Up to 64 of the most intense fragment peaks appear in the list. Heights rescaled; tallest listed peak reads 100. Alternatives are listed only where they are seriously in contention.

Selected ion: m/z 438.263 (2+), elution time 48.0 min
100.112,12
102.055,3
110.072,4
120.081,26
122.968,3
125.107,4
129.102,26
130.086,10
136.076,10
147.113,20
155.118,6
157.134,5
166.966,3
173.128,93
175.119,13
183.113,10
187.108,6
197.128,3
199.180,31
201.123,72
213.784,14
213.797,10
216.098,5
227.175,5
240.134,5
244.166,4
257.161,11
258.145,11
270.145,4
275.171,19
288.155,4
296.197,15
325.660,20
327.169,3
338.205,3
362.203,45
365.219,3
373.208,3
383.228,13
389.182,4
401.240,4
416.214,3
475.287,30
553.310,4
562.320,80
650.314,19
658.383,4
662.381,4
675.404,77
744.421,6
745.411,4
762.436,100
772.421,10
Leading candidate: LSLSLSQK (99%)
Elemental formula: C38H70N10O13 | Calculated mass: 874.5124 Da | Explained intensity: 74% | Bond coverage: 7 of 7 | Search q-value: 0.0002 | From protein: Striated muscle-specific serine/threonine-protein kinase (Speg, Q62407) | Residues: 2412-2419 | Measured neutral mass: 874.511 Da | Residues whose order the peaks leave open: none
Interpreted peaks:
m/z 129.10: y1-18
m/z 130.09: y1-17
m/z 147.11: y1
m/z 173.13: a2
m/z 183.11: b2-18
m/z 201.12: b2
m/z 216.10: int(SQ)
m/z 257.16: y2-18
m/z 258.15: y2-17
m/z 270.15: int(SLS-18)
m/z 275.17: y2
m/z 288.16: int(SLS)
m/z 296.20: b3-18
m/z 338.21: y6^2+
m/z 362.20: y3
m/z 373.21: y7-17^2+
m/z 383.23: b4-18
m/z 401.24: b4
m/z 416.21: int(SLSQ)
m/z 475.29: y4
m/z 562.32: y5
m/z 658.38: y6-17
m/z 675.40: y6
m/z 744.42: y7-18
m/z 745.41: y7-17
m/z 762.44: y7

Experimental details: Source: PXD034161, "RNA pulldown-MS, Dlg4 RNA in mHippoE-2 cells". Taxon: Mus musculus. The peptides result from digestion with trypsin. MS/MS acquired on Q Exactive HF.